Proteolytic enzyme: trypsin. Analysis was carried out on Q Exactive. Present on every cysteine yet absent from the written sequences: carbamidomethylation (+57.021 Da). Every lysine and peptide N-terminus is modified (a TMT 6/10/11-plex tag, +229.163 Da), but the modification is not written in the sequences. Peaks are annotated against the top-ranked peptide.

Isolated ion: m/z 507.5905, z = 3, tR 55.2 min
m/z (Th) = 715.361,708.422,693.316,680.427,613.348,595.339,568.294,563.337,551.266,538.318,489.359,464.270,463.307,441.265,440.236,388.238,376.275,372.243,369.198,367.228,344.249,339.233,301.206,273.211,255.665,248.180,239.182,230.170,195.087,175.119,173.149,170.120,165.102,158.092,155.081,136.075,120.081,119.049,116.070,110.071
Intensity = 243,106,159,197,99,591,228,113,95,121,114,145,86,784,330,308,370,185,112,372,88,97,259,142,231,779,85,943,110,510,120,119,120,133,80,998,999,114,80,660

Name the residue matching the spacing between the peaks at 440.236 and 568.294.
Here the gap is 128.058, a match for glutamine (Q) with its residue mass of 128.059.

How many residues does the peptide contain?
The peptide is 12 residues long.

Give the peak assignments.
175.119,y1
369.198,y3
440.236,y4
568.294,y5
715.361,y6
301.206,b1
372.243,b2
693.316,b5
158.092,y1-NH3
551.266,y5-NH3
441.265,b3-H3PO4
538.318,b4-H3PO4
595.339,b5-H3PO4
708.422,b6-H3PO4
273.211,a1
344.249,a2
155.081,int(PG)
195.087,int(GH)
110.071,H immonium
120.081,F immonium
230.170,whole tag

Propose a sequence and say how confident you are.
1. AAS[Phospho]PGLFQAGHR - 99%

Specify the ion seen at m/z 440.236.
The ion at m/z 440.236 is y4, corresponding to the last 4 residues (AGHR), charge 1+.

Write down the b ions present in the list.
b1, b2 and b5.

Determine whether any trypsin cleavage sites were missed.
The peptide contains none.